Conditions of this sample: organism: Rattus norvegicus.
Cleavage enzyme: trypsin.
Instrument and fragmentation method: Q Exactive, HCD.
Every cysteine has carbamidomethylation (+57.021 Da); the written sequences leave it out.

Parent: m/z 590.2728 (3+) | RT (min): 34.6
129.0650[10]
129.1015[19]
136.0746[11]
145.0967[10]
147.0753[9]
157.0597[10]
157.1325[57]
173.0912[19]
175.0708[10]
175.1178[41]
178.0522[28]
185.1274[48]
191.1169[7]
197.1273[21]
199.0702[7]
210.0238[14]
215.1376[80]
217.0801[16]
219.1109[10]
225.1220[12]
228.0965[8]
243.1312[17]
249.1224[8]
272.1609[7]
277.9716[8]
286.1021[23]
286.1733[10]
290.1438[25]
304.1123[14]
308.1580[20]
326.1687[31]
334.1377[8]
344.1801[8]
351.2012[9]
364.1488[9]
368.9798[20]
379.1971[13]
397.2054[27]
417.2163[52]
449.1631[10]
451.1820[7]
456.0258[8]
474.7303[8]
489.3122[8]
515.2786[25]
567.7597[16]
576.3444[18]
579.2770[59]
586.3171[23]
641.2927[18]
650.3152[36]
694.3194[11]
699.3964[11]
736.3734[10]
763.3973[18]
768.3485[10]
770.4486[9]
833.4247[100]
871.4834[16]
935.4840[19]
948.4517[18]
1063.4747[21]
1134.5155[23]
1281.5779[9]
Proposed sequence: IASSEFADDPCSSVKR [99%]
Modified residues: only the fixed ones | Chemical formula: C73H117N21O28S | Precursor error: -7.5 ppm | Explained intensity: 41% | Backbone bonds with an ion: 11 of 15 | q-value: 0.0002 | Precursor neutral mass: 1767.797 Da
Peak annotations:
- a(2), 157.1325
- y(1), 175.1178
- b(2), 185.1274
- b(3), 272.1609
- SSE-H2O internal, 286.1021
- SSE internal, 304.1123
- FAD internal, 334.1377
- SEF internal, 364.1488
- y(7)++, 417.2163
- FADD internal, 449.1631
- SSEF internal, 451.1820
- y(8)++, 474.7303
- y(4), 489.3122
- y(10)++, 567.7597
- y(5), 576.3444
- y(11)++, 641.2927
- y(6), 736.3734
- y(7), 833.4247
- y(8), 948.4517
- y(9), 1063.4747
- y(10), 1134.5155
- y(11), 1281.5779
Likely interfering peptide: EITALAPSTM[Oxidation]K, charge 2, m/z 589.31; its peaks: b(2) 243.1312, b(3) 344.1801, y(5) 579.2770, y(6) 650.3152, y(7) 763.3973, y(9) 935.4840